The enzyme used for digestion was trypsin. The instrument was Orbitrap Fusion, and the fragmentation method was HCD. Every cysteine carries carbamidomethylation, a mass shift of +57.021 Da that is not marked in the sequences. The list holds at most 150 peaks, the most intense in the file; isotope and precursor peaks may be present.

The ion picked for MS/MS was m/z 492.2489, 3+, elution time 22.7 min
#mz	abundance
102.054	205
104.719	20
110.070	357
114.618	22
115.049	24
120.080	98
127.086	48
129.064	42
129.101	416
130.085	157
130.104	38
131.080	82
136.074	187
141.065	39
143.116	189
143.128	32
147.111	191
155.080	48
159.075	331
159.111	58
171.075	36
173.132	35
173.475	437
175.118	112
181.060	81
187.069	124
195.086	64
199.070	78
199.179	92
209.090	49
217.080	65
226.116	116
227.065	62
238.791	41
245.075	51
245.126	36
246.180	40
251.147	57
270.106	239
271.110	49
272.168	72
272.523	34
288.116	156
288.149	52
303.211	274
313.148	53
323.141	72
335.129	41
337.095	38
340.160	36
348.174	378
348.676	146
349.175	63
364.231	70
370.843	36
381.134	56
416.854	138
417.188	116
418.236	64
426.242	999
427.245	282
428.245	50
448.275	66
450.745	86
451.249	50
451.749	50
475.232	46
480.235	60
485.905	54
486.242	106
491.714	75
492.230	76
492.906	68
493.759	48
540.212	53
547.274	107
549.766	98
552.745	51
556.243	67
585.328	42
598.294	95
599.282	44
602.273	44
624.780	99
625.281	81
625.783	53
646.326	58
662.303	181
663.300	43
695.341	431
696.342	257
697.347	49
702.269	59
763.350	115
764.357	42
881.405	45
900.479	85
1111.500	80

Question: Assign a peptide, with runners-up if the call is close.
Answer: IIHGAGYTDEDKR (99%)

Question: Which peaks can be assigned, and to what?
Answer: 175.12 y1; 303.21 y2; 418.24 y3; 547.27 y4; 662.30 y5; 763.35 y6; 1111.50 y10; 556.24 y10^2; 624.78 y11^2; 416.85 y11^3; 364.23 b3; 323.14 y5-NH3^2; 199.18 a2; 486.24 precursor-H2O^3; 102.05 imm(E); 110.07 imm(H); 136.07 imm(Y); 417.19 y11^3 M+1; 625.28 y11^2 M+1; 625.78 y11^2 M+2; 764.36 y6 M+1
Probably co-isolated: TGEPGDPGPR, 2+, precursor 491.73. Ions: 159.08 b2; 272.17 y2; 288.12 b3; 426.24 y4; 695.34 y7; 881.41 y9